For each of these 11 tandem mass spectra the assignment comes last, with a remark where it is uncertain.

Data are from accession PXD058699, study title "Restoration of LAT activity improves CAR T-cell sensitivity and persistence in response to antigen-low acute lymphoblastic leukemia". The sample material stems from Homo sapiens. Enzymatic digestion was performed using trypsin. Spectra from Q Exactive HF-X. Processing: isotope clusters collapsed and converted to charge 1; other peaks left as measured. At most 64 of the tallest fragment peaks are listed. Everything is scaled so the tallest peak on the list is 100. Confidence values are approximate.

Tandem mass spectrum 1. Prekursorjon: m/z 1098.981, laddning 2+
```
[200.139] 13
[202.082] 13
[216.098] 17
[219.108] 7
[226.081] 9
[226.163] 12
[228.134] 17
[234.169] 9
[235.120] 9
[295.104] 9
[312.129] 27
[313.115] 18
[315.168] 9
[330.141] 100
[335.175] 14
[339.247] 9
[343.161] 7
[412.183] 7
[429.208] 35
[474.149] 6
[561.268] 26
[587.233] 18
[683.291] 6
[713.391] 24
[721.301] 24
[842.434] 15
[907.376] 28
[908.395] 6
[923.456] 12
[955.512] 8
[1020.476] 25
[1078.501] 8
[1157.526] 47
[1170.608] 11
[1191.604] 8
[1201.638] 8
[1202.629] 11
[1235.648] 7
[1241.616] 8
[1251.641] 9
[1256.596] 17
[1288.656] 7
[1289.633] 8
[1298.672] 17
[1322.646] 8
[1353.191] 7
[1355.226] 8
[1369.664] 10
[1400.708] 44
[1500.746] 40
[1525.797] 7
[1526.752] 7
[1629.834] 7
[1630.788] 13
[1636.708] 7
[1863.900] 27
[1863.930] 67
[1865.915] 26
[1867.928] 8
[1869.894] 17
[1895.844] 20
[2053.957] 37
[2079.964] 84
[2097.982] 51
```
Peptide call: AIGS(ph)DTSDIVHIWC(cam)PEGMK isolated at M+1 45% / AIGSDTS(ph)DIVHIWC(cam)PEGMK isolated at M+1 25% / AIGSDT(ph)SDIVHIWC(cam)PEGMK isolated at M+1 20%
The fragments leave the site open.
Source protein: Centromere protein U (CENPU, Q71F23) | Species: Homo sapiens | Measured neutral mass: 2195.947 Da (M+1 peak)
Explained peaks (top candidate):
mz,ion
335.175,y3
561.268,y5
721.301,y6
907.376,y7
1020.476,y8
1078.501,b11-H3PO4
1157.526,y9
1191.604,b12-H3PO4
1256.596,y10
1369.664,y11

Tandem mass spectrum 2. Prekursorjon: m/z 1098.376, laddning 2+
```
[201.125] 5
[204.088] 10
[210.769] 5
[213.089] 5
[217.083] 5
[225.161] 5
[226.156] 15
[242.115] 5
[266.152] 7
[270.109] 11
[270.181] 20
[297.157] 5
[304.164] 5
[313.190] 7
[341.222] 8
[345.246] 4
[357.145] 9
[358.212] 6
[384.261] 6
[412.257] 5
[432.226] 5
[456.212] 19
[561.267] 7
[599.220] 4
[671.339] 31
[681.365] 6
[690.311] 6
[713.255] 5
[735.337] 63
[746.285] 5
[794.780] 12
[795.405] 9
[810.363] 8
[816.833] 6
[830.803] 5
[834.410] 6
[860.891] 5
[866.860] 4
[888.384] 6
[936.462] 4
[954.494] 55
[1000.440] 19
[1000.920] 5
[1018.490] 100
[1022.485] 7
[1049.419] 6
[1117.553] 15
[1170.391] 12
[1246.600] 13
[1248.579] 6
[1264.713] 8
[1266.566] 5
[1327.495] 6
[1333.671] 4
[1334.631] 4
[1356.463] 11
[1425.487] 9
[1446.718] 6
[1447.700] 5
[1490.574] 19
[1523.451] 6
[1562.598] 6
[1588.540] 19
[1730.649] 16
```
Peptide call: GLVAAYS(ph)GES(ph)DS(ph)EEEQER 80% / GLVAAY(ph)SGES(ph)DS(ph)EEEQER 5%
The fragments leave the site open.
Source protein: RNA-binding protein 10 (RBM10, P98175) | Species: Homo sapiens | Measured neutral mass: 2194.737 Da
Explained peaks (top candidate):
mz,ion
270.181,b3
304.164,y2
341.222,b4
384.261,a5
412.257,b5
432.226,y3
561.267,y4
690.311,y5
888.384,y7-H3PO4
1356.463,y11-H3PO4

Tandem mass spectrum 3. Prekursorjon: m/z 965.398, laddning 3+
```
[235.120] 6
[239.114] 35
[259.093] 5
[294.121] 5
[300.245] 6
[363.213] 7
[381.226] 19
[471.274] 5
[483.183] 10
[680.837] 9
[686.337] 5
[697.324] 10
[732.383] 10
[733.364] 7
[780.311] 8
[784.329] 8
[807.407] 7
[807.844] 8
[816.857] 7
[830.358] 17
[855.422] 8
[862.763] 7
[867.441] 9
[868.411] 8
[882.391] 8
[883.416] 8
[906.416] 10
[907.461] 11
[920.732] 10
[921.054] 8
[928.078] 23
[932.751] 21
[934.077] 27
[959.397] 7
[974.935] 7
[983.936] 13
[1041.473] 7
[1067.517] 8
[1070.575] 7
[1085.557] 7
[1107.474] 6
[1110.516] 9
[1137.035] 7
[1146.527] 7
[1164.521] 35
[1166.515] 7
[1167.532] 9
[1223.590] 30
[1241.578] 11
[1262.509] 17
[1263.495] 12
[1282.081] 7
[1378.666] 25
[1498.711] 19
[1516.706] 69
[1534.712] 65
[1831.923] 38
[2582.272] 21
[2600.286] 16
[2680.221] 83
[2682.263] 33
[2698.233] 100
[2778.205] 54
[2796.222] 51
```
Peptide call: HTEDTISVASSLHSS(ph)PPAS(ph)PQGS(ph)PHK 80% / HTEDTISVASS(ph)LHSSPPAS(ph)PQGS(ph)PHK 5%
The fragments leave the site open.
Source protein: Rap guanine nucleotide exchange factor 6 (RAPGEF6, Q8TEU7) | Species: Homo sapiens | Measured neutral mass: 2893.172 Da
Explained peaks (top candidate):
mz,ion
239.114,b2
294.121,y5-H2O²⁺
363.213,y3-H2O
381.226,y3
483.183,b4
680.837,b13-H2O²⁺
697.324,b6
732.383,y7-H3PO4
733.364,b14²⁺
807.844,b15-H2O²⁺
816.857,b15²⁺
830.358,y7
855.422,a8
883.416,b8
932.751,precursor-H3PO4³⁺
959.397,precursor-H2O³⁺
983.936,b19-H3PO4²⁺
1041.473,b10
1110.516,b11-H2O
1164.521,y11-H3PO4
1223.590,b12-H2O
1241.578,b12
1262.509,y11
1378.666,b13
1534.712,b15-H3PO4

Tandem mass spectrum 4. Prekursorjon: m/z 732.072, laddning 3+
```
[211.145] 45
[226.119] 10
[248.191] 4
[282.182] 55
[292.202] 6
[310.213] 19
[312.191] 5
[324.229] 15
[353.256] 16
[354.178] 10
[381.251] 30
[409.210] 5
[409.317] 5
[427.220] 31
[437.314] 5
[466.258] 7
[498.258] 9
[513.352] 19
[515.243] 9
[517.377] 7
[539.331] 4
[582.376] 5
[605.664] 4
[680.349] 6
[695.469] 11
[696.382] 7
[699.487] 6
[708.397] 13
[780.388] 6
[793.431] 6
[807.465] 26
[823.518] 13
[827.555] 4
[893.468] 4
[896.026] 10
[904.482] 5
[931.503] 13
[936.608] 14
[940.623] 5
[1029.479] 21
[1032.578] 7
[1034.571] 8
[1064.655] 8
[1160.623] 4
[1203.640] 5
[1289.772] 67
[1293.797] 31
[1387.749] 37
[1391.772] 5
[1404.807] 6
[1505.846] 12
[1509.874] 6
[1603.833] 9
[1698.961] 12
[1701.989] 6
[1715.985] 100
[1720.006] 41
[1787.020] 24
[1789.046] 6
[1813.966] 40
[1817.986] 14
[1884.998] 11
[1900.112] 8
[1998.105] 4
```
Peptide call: unknown
Measured neutral mass: 2193.194 Da

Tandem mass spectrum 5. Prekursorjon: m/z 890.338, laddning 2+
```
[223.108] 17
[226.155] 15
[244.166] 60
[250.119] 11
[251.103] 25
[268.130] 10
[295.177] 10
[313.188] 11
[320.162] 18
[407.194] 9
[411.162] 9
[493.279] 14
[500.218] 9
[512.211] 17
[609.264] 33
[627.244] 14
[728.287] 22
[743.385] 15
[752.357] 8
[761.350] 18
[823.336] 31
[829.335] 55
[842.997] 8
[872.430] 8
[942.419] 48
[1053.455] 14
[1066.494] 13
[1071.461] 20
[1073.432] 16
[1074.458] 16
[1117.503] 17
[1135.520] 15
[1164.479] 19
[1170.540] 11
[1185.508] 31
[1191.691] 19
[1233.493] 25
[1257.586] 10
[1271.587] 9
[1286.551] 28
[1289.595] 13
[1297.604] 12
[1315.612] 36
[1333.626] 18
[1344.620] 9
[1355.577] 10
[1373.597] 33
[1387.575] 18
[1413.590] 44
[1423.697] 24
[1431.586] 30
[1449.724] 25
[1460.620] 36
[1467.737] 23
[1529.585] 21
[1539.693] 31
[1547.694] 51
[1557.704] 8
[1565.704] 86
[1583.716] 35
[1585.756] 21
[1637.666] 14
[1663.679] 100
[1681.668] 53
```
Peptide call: YSPTS(ph)PKYS(ph)PTS(ph)PK 75% / YSPTS(ph)PKY(ph)SPTS(ph)PK 15% / YSPT(ph)SPKYS(ph)PTS(ph)PK 5%
The fragments leave the site open.
Source protein: DNA-directed RNA polymerase II subunit RPB1 (POLR2A, P24928) | Species: Homo sapiens | Measured neutral mass: 1778.661 Da
Explained peaks (top candidate):
mz,ion
223.108,a2
226.155,y2-H2O
244.166,y2
251.103,b2
313.188,y3-H3PO4
320.162,a3
411.162,y3
512.211,y4
609.264,y5
743.385,b7-H3PO4
823.336,b7-H2O
1066.494,y9-H3PO4
1073.432,b9-H3PO4
1164.479,y9
1233.493,y10-H3PO4
1431.586,y12-H3PO4
1529.585,y12

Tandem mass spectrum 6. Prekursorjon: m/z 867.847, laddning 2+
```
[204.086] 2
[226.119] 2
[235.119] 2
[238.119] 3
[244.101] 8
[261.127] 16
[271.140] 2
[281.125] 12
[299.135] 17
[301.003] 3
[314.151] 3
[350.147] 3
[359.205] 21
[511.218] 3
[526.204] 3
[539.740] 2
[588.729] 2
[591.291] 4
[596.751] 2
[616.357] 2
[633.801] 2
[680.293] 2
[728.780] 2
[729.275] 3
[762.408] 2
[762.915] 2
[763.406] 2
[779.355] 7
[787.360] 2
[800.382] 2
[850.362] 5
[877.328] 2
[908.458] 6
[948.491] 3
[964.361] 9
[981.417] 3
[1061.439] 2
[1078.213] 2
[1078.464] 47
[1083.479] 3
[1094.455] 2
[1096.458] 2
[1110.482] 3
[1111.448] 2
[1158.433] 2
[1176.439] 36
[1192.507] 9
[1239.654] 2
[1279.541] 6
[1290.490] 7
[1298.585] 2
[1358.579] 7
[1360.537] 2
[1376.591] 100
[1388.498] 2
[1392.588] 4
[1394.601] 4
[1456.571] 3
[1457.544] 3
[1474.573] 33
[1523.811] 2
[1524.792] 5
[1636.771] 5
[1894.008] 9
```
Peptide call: LM(ox)PSNPDSGMYS(ph)PSR 99%
Mods: oxidation on M2 and phosphorylation on S12 | Molecular formula: C68H108N19O28PS2 | Explained intensity: 75% | Bonds covered: 7 of 14 | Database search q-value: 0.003 | Source protein: AT-rich interactive domain-containing protein 1A (ARID1A, O14497) | Species: Homo sapiens | Measured neutral mass: 1733.679 Da
Explained peaks:
mz,ion
261.127,b2
281.125,internal PSN-H2O
299.135,internal PSN
359.205,y3
511.218,internal PSNPD
526.204,y4
539.740,y10-H3PO4²⁺
588.729,y10²⁺
591.291,y5-H3PO4
596.751,y11-H3PO4²⁺
728.780,y13-H2O²⁺
729.275,y13-NH3²⁺
779.355,y7-H3PO4
877.328,y7
964.361,y8
981.417,y9-H3PO4
1078.464,y10-H3PO4
1158.433,y10-H2O
1176.439,y10
1192.507,y11-H3PO4
1279.541,y12-H3PO4
1290.490,y11
1376.591,y13-H3PO4
1456.571,y13-H2O
1457.544,y13-NH3
1474.573,y13

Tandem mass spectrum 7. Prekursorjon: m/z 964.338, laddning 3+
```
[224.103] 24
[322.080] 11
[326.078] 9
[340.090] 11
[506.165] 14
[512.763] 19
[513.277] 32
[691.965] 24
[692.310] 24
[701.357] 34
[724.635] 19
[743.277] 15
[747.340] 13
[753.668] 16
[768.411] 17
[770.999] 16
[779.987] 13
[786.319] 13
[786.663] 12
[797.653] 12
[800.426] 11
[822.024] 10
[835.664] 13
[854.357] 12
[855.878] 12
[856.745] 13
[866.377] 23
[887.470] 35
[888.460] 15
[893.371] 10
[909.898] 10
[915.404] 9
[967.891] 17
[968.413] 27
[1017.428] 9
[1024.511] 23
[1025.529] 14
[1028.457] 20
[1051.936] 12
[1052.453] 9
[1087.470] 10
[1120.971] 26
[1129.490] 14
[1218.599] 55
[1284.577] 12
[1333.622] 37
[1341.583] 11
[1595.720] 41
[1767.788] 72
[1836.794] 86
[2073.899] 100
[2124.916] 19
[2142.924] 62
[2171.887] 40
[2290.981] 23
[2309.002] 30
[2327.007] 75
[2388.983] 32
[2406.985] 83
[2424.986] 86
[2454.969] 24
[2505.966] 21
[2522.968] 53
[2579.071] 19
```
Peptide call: AT(ph)SPS(ph)SS(ph)VS(ph)GDFDDGHHSVSTPGPSR 30% / ATS(ph)PS(ph)S(ph)SVS(ph)GDFDDGHHSVSTPGPSR 25% / AT(ph)S(ph)PSS(ph)SVS(ph)GDFDDGHHSVSTPGPSR 15% / AT(ph)SPSS(ph)S(ph)VS(ph)GDFDDGHHSVSTPGPSR 10%
The fragments leave the site open.
Source protein: Protein polybromo-1 (PBRM1, Q86U86) | Species: Homo sapiens | Measured neutral mass: 2889.992 Da
Explained peaks (top candidate):
mz,ion
322.080,b3-H2O
340.090,b3
506.165,b5-H3PO4
512.763,y10²⁺
513.277,y5
701.357,y7
800.426,y8
855.878,y16²⁺
887.470,y9
967.891,y18²⁺
1017.428,y19²⁺
1024.511,y10
1051.936,y20-H3PO4²⁺
1218.599,y12
1333.622,y13
1595.720,y15
1767.788,y17
1836.794,y18-H3PO4

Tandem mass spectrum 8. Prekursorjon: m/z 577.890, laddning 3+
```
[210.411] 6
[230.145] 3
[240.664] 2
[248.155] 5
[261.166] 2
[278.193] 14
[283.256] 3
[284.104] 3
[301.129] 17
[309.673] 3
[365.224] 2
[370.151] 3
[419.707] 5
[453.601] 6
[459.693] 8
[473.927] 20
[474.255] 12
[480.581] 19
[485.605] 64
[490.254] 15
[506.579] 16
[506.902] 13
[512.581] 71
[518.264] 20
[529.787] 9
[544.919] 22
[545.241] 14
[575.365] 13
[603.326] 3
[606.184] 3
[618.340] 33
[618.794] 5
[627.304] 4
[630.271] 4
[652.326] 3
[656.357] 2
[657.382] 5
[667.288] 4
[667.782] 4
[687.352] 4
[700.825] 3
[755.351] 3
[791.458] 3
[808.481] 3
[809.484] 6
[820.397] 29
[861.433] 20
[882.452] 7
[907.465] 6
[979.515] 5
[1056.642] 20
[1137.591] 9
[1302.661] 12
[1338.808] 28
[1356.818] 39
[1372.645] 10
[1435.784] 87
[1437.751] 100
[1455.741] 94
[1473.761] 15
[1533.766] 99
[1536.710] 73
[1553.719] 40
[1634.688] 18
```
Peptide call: YHS(ph)RS(ph)RS(ph)PQAFR 75%
Measured neutral mass: 1730.648 Da
Explained peaks:
mz,ion
301.129,b2
309.673,y5²⁺
370.151,b3-H3PO4
545.241,precursor-H3PO4³⁺
606.184,b8²⁺
618.340,y5
667.288,y10-H3PO4²⁺
687.352,y6-H3PO4

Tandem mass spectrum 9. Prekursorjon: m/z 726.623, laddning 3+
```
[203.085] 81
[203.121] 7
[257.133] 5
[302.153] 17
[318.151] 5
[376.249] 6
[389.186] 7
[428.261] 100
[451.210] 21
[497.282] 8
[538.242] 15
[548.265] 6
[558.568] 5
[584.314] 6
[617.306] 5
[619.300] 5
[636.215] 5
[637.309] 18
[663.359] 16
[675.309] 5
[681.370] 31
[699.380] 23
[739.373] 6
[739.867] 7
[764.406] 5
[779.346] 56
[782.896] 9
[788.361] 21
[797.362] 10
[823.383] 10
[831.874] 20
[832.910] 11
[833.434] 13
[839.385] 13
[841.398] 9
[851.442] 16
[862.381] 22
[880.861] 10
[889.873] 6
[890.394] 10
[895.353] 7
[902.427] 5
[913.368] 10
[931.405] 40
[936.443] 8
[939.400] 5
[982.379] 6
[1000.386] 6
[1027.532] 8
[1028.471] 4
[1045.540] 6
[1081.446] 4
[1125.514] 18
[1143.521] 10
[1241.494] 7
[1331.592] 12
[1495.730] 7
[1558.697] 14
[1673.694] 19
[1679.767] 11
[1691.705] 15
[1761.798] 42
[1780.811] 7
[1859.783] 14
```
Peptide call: AMVSPFHS(ph)PPST(ph)PSS(ph)PGVR 85% / AMVSPFHS(ph)PPS(ph)TPSS(ph)PGVR 5%
The fragments leave the site open.
Mods: phosphorylation on S8, phosphorylation on T12 and phosphorylation on S15 | Molecular formula: C85H135N24O35P3S | Explained intensity: 42% | Bonds covered: 6 of 18 | Source protein: CapZ-interacting protein (RCSD1, Q6JBY9) | Species: Homo sapiens | Measured neutral mass: 2176.847 Da
Explained peaks (top candidate):
mz,ion
203.085,b2
302.153,b3
318.151,internal MVS
389.186,b4
428.261,y4
497.282,y5-H3PO4
584.314,y6-H3PO4
681.370,y7-H3PO4
779.346,y7
839.385,b8-H3PO4
862.381,y8-H3PO4
889.873,y16-H3PO4²⁺
936.443,b9-H3PO4
939.400,y17-H3PO4²⁺
1143.521,y11-H3PO4
1241.494,y11
1691.705,y15-H3PO4

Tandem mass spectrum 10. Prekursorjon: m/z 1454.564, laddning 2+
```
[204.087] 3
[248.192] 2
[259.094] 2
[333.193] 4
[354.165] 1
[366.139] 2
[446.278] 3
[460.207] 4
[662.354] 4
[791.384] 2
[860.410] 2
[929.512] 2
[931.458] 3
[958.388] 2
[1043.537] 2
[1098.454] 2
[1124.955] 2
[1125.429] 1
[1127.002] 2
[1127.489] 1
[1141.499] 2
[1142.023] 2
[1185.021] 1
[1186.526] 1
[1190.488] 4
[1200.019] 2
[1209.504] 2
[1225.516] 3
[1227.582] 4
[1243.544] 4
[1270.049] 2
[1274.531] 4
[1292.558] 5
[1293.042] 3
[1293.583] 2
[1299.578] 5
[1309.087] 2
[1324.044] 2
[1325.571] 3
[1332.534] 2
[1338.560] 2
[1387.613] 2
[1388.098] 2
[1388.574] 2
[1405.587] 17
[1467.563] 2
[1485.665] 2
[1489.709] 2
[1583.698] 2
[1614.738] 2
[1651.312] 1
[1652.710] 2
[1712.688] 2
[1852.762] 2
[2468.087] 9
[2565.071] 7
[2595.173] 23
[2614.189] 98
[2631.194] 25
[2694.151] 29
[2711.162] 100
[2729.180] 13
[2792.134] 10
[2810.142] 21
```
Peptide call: KSEDSLLRNS(ph)DEEES(ph)AS(ph)ESELWK 80% / KSEDS(ph)LLRNSDEEES(ph)AS(ph)ESELWK 5%
The fragments leave the site open.
Source protein: Protein FRA10AC1 (FRA10AC1, Q70Z53) | Species: Homo sapiens | Measured neutral mass: 2907.113 Da
Explained peaks (top candidate):
mz,ion
333.193,y2
446.278,y3
460.207,b4
662.354,y5
791.384,y6
860.410,y7-H3PO4
929.512,b8
931.458,y8-H3PO4
958.388,y7
1043.537,b9
1098.454,y9-H3PO4
1227.582,b11-H3PO4
1325.571,b11
1332.534,b22-H3PO4²⁺
1405.587,precursor-H3PO4²⁺
1485.665,b13-H3PO4
1614.738,b14-H3PO4
1712.688,b14
1852.762,b16-H3PO4

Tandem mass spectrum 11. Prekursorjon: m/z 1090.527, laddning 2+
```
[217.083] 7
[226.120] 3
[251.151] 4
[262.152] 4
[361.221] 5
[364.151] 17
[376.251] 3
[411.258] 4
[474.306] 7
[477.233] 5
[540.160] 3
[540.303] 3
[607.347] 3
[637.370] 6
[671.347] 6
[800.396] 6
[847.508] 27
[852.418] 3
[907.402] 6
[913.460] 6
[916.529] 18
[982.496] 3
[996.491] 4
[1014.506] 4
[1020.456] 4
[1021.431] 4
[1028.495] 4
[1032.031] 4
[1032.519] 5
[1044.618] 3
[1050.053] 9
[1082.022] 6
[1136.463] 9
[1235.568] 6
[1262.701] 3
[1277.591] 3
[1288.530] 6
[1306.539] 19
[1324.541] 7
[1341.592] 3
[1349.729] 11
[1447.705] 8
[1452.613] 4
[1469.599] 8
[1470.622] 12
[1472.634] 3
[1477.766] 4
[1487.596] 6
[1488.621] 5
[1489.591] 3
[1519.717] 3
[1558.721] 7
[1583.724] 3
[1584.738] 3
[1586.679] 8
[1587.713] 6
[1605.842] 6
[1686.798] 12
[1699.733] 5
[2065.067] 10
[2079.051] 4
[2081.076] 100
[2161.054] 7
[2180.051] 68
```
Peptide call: SEFIQQSSMKS(ph)PLYLVSR 99%
Mods: phosphorylation on S11 | Molecular formula: C93H151N24O32PS | Explained intensity: 43% | Bonds covered: 10 of 17 | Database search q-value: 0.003 | Source protein: Protein ELYS (AHCTF1, Q8WYP5) | Species: Homo sapiens | Measured neutral mass: 2179.039 Da
Explained peaks:
mz,ion
217.083,b2
262.152,y2
361.221,y3
364.151,b3
474.306,y4
477.233,b4
637.370,y5
847.508,y7
852.418,y14²⁺
916.529,y8-H3PO4
982.496,y16²⁺
996.491,y8-H2O
1014.506,y8
1020.456,b9-H2O
1021.431,b9-NH3
1044.618,y9-H3PO4
1082.022,precursor-NH3²⁺
1235.568,b11-H3PO4
1262.701,y11-H3PO4
1349.729,y12-H3PO4
1447.705,y12
1605.842,y14-H3PO4
1686.798,y14-NH3
2180.051,precursor